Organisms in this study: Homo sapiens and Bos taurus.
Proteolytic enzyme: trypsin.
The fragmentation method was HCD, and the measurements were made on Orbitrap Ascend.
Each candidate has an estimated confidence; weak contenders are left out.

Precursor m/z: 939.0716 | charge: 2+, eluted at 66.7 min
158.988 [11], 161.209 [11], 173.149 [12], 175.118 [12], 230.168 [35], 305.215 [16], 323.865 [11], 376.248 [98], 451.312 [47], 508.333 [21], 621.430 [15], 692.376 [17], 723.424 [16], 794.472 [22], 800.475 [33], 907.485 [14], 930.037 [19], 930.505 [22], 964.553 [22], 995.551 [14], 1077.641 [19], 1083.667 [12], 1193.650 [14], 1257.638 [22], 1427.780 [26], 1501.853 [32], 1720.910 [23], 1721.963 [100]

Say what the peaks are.
y1	451.312
y2	508.333
y4	723.424
y5	794.472
y7	964.553
y8	1077.641
y12	1501.853
b1	376.248
b5	800.475
b8	1083.667

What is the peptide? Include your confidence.
[TMTpro]-APVIDIGIANTGK[TMTpro] (0.90)